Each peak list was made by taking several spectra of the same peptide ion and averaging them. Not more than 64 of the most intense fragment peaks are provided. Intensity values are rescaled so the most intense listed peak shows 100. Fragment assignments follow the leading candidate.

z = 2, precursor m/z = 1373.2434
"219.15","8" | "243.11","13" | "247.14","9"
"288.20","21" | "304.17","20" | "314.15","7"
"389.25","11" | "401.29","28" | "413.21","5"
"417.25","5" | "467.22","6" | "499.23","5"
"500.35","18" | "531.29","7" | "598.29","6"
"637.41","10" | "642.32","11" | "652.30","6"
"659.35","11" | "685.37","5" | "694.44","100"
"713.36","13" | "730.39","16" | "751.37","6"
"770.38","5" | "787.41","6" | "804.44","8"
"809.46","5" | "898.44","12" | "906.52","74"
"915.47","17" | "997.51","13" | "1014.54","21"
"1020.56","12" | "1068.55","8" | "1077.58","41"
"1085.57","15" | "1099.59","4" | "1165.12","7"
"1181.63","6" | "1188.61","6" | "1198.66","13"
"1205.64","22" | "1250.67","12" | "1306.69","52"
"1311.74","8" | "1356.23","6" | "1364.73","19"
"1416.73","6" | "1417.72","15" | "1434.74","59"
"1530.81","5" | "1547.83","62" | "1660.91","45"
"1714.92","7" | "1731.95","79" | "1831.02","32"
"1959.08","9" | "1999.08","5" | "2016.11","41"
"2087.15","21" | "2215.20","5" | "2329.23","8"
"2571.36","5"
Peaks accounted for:
219.15  a(2)
243.11  internal NQ
247.14  b(2)
288.20  y(2)
304.17  b(3)
314.15  internal NQA
389.25  a(4)
401.29  y(3)
413.21  internal GINQ
417.25  b(4)
500.35  y(4)
531.29  b(5)
637.41  y(5)
642.32  b(6)-NH3
659.35  b(6)
694.44  y(6)
713.36  b(7)-NH3
730.39  b(7)
770.38  b(8)-NH3
787.41  b(8)
809.46  y(7)
898.44  b(9)-NH3
906.52  y(8)
915.47  b(9)
997.51  b(10)-NH3
1014.54  b(10)
1020.56  y(9)
1068.55  b(11)-NH3
1077.58  y(10)
1085.57  b(11)
1099.59  y(21)-NH3++
1165.12  y(22)++
1181.63  b(12)-NH3
1188.61  y(11)-NH3
1198.66  b(12)
1205.64  y(11)
1306.69  y(12)
1311.74  b(13)
1364.73  prec-NH3++
1416.73  y(13)-H2O
1417.72  y(13)-NH3
1434.74  y(13)
1530.81  y(14)-NH3
1547.83  y(14)
1660.91  y(15)
1714.92  y(16)-NH3
1731.95  y(16)
1831.02  y(17)
1959.08  y(18)
1999.08  y(19)-NH3
2016.11  y(19)
2087.15  y(20)
2215.20  y(21)
2329.23  y(22)
2571.36  b(25)
Proposed sequence: FVGINQAGQVALLQTQGNPDGHVILR
P(correct): 99%
Formula: C121H197N37O36; Monoisotopic mass: 2744.4722 Da; Matched intensity: 95%; Protein's organism: Escherichia coli; Stretches of unproven order: F1-V2

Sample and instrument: Sampled organism(s): Escherichia coli. Which fragmentation method? HCD.